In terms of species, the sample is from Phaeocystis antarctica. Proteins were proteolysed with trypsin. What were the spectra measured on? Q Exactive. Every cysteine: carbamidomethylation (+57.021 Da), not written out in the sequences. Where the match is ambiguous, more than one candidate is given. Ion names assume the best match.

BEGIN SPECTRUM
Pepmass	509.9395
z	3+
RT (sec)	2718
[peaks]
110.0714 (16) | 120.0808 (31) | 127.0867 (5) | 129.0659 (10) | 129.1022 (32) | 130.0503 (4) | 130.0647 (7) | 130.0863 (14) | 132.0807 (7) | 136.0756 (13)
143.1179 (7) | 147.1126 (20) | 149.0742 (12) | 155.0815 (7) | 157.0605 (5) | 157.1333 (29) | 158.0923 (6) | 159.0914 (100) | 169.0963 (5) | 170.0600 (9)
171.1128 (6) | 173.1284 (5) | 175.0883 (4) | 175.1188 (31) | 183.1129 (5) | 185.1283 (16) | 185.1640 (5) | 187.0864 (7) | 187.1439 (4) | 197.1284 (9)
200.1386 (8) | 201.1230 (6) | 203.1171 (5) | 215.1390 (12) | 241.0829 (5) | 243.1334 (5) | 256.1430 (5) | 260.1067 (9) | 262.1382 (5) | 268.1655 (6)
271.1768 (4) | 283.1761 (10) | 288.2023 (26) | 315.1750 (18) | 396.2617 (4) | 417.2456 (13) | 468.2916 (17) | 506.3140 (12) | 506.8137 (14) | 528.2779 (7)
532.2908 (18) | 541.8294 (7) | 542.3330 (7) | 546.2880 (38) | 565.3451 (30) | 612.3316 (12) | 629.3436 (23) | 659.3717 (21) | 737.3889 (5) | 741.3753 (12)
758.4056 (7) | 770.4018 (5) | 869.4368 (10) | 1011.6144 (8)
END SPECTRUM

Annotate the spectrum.
175.1188 y1+ +R; 288.2023 y2+ +I; 417.2456 y3+ +E; 546.2880 y4+ +E; 659.3717 y5+ +I; 283.1761 b3+ +KPG; 396.2617 b4+ +L; 612.3316 b6+ +SE; 741.3753 b7+ +E; 869.4368 b8+ +Q; 158.0923 y1-NH3+; 271.1768 y2-NH3+; 528.2779 y4-H2O+; 770.4018 y6-NH3+; 268.1655 internal PGL

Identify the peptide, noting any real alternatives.
KPGLSEEQIEEIR [99%]

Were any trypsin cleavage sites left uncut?
No missed cleavages.

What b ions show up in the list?
b3, b4, b6, b7 and b8.

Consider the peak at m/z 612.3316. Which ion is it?
You are looking at b6+ at m/z 612.3316, which corresponds to the first 6 residues (KPGLSE), charge 1+.